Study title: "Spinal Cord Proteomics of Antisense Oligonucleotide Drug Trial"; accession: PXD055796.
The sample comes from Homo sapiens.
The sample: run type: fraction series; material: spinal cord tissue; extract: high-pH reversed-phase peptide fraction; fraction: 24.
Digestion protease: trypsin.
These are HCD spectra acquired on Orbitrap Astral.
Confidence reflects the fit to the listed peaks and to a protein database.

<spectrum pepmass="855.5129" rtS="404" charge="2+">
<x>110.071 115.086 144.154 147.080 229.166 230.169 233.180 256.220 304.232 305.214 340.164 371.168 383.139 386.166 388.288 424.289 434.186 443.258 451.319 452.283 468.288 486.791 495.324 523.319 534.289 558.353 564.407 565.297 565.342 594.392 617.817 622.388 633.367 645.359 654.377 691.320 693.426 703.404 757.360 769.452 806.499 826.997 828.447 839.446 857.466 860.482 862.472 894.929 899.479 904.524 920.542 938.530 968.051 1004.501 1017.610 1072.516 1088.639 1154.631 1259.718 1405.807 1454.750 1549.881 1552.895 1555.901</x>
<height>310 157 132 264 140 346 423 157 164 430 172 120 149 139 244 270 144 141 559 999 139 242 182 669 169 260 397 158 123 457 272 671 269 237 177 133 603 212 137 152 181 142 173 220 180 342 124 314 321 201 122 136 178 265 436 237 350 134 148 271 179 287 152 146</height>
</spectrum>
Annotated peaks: 451.319 = y1, 564.407 = y2, 806.499 = y4, 920.542 = y5, 1017.610 = y6, 1088.639 = y7, 452.283 = b1, 523.319 = b2, 622.388 = b3, 693.426 = b4, 904.524 = b6, 1259.718 = b9, 424.289 = a1, 495.324 = a2, 594.392 = a3, 340.164 = internal PNQ, 305.214 = cleaved tag
Putative peptide: [TMTpro]-FAVAPNQNLK[TMTpro]
Confidence in the match: near certain
Modified residues: a TMTpro tag on the N-terminus and a TMTpro tag on K10 | Elemental formula: C66[13C]14H130N16[15N]4O20 | Intensity explained: 42% | Cleavages seen: 8 of 9 | Measured neutral mass: 1709.011 Da | Peptide ends: one end was not made by the enzyme | Order taken from the database: Q7-N8